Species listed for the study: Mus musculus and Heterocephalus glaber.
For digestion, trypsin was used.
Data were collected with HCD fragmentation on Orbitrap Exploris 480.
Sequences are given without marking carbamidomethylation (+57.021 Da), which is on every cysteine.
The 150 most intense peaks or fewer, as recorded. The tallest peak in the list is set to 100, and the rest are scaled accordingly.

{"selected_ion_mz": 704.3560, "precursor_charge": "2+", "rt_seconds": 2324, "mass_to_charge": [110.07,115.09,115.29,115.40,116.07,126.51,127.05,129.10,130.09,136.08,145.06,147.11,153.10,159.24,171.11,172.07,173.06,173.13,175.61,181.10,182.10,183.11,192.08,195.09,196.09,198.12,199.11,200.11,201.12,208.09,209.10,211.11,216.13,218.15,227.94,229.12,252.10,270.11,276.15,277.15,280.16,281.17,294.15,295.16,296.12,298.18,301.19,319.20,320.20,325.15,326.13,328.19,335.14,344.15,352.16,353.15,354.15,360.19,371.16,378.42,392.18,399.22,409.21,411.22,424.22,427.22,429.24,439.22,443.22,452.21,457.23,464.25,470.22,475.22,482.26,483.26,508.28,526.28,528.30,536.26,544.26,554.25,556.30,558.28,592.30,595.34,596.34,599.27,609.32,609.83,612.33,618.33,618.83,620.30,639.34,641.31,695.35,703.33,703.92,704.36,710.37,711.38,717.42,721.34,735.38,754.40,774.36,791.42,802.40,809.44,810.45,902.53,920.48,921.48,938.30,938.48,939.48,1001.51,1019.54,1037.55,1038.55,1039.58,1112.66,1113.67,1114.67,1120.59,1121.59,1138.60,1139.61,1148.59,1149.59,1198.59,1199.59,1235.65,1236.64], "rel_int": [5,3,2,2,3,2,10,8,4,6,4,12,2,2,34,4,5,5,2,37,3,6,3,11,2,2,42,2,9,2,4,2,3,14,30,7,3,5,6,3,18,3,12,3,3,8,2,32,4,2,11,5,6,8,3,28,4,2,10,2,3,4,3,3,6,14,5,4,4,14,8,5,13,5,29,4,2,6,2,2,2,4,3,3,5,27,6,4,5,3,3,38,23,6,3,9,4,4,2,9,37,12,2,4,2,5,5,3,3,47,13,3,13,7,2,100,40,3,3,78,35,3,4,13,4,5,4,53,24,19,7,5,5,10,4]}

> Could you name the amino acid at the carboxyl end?
K, that is, lysine.

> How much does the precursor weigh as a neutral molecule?
1406.697 Da, found by subtracting 1.00728 from the m/z and multiplying the difference by 2.

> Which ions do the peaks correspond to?
y1 +K = 147.11 | y2 +A = 218.15 | y3 +T = 319.20 | y4 +Y = 482.26 | y5 +L = 595.34 | y6 +D = 710.37 | y7 +V = 809.44 | y8 +E = 938.48 | y9 +V = 1037.55 | y10 +T = 1138.60 | y11 +P = 1235.65 | y11^2 = 618.33 | b2 +GN[Deamidated] = 173.06 | b3 +P = 270.11 | b4 +T = 371.16 | b5 +V = 470.22 | b6 +E = 599.27 | y1-H2O = 129.10 | y1-NH3 = 130.09 | y2-NH3 = 201.12 | y3-H2O = 301.19 | y4-H2O = 464.25 | y7-H2O = 791.42 | y8-H2O = 920.48 | y9-H2O = 1019.54 | y10-H2O = 1120.59 | y11-H2O^2 = 609.32 | b3-H2O = 252.10 | b4-H2O = 353.15 | b5-H2O = 452.21 | a2 = 145.06 | p-H2O^2 = 695.35 | PT-CO internal = 171.11 | PT-H2O internal = 181.10 | PT internal = 199.11 | VE-H2O internal = 211.11 | VE internal = 229.12 | PTV-H2O internal = 280.16 | PTV internal = 298.18 | EVD-H2O internal = 326.13 | VEV internal = 328.19 | EVD internal = 344.15 | DLY internal = 392.18 | PTVE internal = 427.22 | TVEV internal = 429.24 | VEVD internal = 443.22 | EVDL internal = 457.23 | PTVEVD internal = 641.31 | Imm-Y = 136.08 | PT-H2O internal M+1 = 182.10 | PT internal M+1 = 200.11 | PTV-H2O internal M+1 = 281.17 | y3 M+1 = 320.20 | b4-H2O M+1 = 354.15 | y11-H2O^2 M+1 = 609.83 | y11^2 M+1 = 618.83 | y6 M+1 = 711.38 | y7 M+1 = 810.45 | y8-H2O M+1 = 921.48 | y8 M+1 = 939.48 | y9 M+1 = 1038.55 | y10-H2O M+1 = 1121.59 | y10 M+1 = 1139.61 | y11 M+1 = 1236.64

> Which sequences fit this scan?
- GN[Deamidated]PTVEVDLYTAK: 0.98

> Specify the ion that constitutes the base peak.
At m/z 938.48 the ion is y8, which denotes the last 8 residues (EVDLYTAK), charge 1+.

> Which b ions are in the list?
b2, b3, b4, b5 and b6.

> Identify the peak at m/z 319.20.
At m/z 319.20: y3, corresponding to the last 3 residues (TAK), charge 1+.